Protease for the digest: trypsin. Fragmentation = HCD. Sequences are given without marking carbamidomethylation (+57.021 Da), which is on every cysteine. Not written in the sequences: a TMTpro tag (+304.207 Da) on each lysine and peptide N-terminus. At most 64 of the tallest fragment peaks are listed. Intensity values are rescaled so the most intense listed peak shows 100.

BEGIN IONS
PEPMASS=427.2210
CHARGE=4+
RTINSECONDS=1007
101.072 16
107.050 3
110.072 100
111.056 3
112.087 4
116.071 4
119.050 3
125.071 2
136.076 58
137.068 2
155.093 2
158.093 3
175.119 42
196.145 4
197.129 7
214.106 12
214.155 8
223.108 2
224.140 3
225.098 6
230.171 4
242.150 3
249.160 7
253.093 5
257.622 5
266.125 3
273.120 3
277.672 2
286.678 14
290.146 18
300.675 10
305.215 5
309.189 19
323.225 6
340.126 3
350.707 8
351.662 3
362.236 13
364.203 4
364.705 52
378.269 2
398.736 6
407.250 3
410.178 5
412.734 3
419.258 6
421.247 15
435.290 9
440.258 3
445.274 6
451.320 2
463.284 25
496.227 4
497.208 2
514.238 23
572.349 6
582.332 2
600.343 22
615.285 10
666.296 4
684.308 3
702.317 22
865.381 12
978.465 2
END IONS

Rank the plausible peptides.
GTHQLYSTSHDR, probability 0.99

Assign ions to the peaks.
| m/z | ion |
|---|---|
| 101.072 | Imm-Q |
| 110.072 | Imm-H |
| 112.087 | Imm-R-NH3 |
| 136.076 | Imm-Y |
| 158.093 | y1-NH3 |
| 175.119 | y1 |
| 214.106 | y3²⁺ |
| 214.155 | internal QL-CO |
| 225.098 | internal SH |
| 242.150 | internal QL |
| 253.093 | internal HD |
| 257.622 | y4²⁺ |
| 266.125 | internal HQ |
| 273.120 | y2-NH3 |
| 290.146 | y2 |
| 300.675 | b3²⁺ |
| 305.215 | intact tag |
| 340.126 | internal SHD |
| 351.662 | y6²⁺ |
| 362.236 | b1 |
| 364.705 | b4²⁺ |
| 410.178 | y3-NH3 |
| 412.734 | b5-NH3²⁺ |
| 421.247 | b5²⁺ |
| 435.290 | a2 |
| 445.274 | b2-H2O |
| 463.284 | b2 |
| 496.227 | y4-H2O |
| 497.208 | y4-NH3 |
| 514.238 | y4 |
| 572.349 | a3 |
| 582.332 | b3-H2O |
| 600.343 | b3 |
| 615.285 | y5 |
| 684.308 | y6-H2O |
| 702.317 | y6 |
| 865.381 | y7 |
| 978.465 | y8 |

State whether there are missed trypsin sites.
Count: 0.

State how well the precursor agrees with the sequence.
The expected m/z is 427.2199, making the error +2.6 ppm.